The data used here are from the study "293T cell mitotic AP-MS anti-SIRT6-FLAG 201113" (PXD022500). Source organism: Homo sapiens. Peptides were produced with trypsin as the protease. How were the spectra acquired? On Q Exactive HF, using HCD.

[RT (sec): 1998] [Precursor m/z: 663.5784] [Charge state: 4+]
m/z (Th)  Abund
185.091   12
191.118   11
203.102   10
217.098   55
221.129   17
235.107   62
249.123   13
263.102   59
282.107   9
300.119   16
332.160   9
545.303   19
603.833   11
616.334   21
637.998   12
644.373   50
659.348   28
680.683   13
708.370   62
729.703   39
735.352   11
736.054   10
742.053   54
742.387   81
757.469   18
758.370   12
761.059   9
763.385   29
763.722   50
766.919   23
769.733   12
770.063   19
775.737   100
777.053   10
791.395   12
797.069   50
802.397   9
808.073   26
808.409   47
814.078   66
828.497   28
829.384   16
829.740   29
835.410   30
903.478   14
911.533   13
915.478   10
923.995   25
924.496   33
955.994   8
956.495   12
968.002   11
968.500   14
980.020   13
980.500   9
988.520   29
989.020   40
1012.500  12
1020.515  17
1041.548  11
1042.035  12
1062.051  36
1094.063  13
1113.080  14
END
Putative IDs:
- FDTTFESARPTQTH[Carbamidomethyl]M[Oxidation]ALVQLER (prob. 30%)
Neutral mass: 2650.284 Da
Ions assigned:
- 235.107: a2
- 263.102: b2
- 797.069: y20(3+)
- 644.373: y5
- 763.722: y19(3+) isotope
- 989.020: y17-CH4SO(2+) isotope
- 729.703: y18(3+)
- 1062.051: y18-CH4SO(2+)
- 924.496: y16-CH4SO(2+) isotope
- 835.410: y21(3+)
- 988.520: y17-CH4SO(2+)
- 763.385: y19(3+)
- 828.497: y7
- 923.995: y16-CH4SO(2+)
- 545.303: y4
- 1020.515: y17(2+)
- 903.478: y15-H2O(2+)
- 680.683: y17(3+)
- 1094.063: y18(2+)
- 911.533: y8-CH4SO
- 956.495: y16(2+) isotope
- 955.994: y16(2+)